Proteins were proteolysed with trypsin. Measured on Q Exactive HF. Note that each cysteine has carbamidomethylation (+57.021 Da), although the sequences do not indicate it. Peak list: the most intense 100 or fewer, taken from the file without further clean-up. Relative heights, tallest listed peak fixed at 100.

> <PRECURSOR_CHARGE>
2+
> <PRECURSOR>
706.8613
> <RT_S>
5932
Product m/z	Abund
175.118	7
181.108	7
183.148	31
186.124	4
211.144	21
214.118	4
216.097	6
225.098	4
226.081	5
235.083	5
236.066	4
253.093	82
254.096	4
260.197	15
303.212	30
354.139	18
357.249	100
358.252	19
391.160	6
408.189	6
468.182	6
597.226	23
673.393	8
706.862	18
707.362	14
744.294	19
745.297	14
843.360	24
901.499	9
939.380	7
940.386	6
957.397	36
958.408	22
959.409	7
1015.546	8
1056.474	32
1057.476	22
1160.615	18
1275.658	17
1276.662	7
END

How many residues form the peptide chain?
Peptide length = 12 residues.

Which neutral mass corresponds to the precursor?
1411.708 Da, calculated as (m/z − 1.00728) × 2.

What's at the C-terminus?
Lysine [K].

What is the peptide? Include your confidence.
HDSQEFVNVPIK [99%]

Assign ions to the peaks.
int. PI-CO at 183.15; int. VN-CO at 186.12; int. PI at 211.14; int. VN at 214.12; int. SQ at 216.10; a2 at 225.10; b2-H2O at 235.08; b2 at 253.09; b2 13C at 254.10; y2 at 260.20; y3 at 357.25; y3 13C at 358.25; b4 at 468.18; b5 at 597.23; precursor^2 at 706.86; precursor^2 13C at 707.36; b6 at 744.29; b6 13C at 745.30; b7 at 843.36; b8 at 957.40; b8 13C at 958.41; b8 13C2 at 959.41; b9 at 1056.47; b9 13C at 1057.48; y11 at 1275.66; y11 13C at 1276.66

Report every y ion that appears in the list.
y2, y3 and y11.